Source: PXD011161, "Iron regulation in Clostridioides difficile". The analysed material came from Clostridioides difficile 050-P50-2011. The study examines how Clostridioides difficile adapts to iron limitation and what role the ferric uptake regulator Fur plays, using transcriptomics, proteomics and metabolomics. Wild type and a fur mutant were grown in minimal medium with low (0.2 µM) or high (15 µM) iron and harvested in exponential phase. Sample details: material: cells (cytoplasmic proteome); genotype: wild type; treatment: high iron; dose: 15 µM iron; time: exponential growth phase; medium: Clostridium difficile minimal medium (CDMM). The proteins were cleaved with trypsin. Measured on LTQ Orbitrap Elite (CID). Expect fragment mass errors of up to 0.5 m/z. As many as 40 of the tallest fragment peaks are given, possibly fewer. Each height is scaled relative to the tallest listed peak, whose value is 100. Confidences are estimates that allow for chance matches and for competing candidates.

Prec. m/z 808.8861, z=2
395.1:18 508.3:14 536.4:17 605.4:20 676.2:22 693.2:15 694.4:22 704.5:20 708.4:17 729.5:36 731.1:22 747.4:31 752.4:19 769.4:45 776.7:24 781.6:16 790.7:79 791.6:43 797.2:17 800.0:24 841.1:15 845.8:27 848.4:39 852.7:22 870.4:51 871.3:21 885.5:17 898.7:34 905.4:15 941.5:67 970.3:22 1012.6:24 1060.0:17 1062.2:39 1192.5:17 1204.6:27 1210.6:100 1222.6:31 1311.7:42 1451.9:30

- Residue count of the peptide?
  17 residues.

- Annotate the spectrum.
  395.1: y4, 508.3: y5, 605.4: b6, 676.2: b7, 694.4: y7-18, 747.4: b8, 769.4: y8, 800.0: parent-18^2, 848.4: b9, 870.4: y9, 871.3: y9+i, 905.4: b10, 941.5: y10, 1012.6: y11, 1192.5: y13-18, 1204.6: b13-18, 1210.6: y13, 1222.6: b13, 1311.7: y14, 1451.9: b16

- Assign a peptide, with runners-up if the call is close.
  SAFTPTAATGGFLGATM(ox)
Match probability: 99%

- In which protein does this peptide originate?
  Sodium:alanine symporter (SAMEA1402366_01081, A0AB74R129), residues 245 to 261 (other genes whose proteins hold it: 3).

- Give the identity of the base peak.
  That's y13 at m/z 1210.6, in other words the last 13 residues (PTAATGGFLGATM), charge 1+.